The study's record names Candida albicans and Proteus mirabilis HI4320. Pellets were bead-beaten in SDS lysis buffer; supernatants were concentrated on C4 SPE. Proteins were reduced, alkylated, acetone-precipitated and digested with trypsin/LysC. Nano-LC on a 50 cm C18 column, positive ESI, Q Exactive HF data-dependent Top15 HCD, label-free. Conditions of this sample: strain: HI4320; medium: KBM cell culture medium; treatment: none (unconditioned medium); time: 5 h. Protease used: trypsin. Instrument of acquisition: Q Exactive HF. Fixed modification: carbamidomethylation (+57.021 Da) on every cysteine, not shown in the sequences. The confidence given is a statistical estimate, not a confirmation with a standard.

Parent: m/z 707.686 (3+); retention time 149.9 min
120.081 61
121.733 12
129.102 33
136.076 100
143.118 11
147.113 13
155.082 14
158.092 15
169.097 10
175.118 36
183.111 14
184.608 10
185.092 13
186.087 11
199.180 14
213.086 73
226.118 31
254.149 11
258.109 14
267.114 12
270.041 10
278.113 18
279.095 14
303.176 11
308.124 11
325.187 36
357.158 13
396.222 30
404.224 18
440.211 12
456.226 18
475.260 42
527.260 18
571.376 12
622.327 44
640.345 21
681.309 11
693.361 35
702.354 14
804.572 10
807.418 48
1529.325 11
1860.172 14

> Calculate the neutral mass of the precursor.
2120.036 Da, calculated as (m/z − 1.00728) × 3.

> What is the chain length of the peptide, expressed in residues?
Residue count: 20.

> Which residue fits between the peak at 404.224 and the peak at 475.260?
The gap is 71.036, which matches alanine (A), residue mass 71.037.

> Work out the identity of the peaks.
175.118 y1 +R, 303.176 y3 +GA, 404.224 y4 +T, 475.260 y5 +A, 622.327 y6 +F, 693.361 y7 +A, 357.158 b3 +MPQ, 456.226 b4 +V, 527.260 b5 +A, 640.345 b6 +I, 158.092 y1-NH3, 169.097 int(AP), 185.092 int(PD-CO), 186.087 int(NA), 213.086 int(PD), 226.118 int(PQ), 279.095 int(YD), 325.187 int(PQV), 396.222 int(PQVA), 440.211 int(PDIN), 120.081 immonium F, 136.076 immonium Y

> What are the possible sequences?
MPQVAIYDAPDINAFATGAR (confident, 99%)